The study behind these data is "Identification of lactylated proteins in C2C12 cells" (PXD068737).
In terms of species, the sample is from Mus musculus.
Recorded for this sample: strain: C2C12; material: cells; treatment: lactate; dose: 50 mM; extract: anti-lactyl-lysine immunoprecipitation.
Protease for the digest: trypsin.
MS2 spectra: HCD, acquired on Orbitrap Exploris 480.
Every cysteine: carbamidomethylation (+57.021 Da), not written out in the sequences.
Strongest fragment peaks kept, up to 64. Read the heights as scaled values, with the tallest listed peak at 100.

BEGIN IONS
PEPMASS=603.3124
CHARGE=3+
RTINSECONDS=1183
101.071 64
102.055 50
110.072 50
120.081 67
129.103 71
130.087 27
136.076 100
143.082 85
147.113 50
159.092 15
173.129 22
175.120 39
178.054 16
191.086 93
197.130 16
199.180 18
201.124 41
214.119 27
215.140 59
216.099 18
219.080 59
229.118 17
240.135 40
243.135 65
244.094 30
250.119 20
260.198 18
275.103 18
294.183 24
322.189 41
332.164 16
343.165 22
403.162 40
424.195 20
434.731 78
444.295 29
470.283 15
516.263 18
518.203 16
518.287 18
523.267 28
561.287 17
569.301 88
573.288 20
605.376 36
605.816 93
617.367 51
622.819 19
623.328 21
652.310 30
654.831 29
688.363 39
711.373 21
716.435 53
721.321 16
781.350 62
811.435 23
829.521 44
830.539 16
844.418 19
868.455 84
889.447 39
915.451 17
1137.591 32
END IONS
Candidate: GSLELGNPSAAHLGDELK
Estimated probability: 90%
Modified residues: none
Theoretical neutral mass: 1806.9112 Da
Matched intensity: 21%
Bonds covered: 7 of 17
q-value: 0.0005
Source protein: Supervillin (Svil, Q8K4L3)
Residues: 959-976
Organism: Mus musculus
Residues the ladder does not order: G1-E4, G6-N7, P8-A11, H12-L13, G14-E16
Peak identities: imm. E 102.06, imm. H 110.07, y1-H2O 129.10, y1-NH3 130.09, y1 147.11, b3-H2O 240.14, y2 260.20, y5 561.29, y11^2 569.30, y13^2 654.83, y14^2 711.37, y7 811.44, y11 1137.59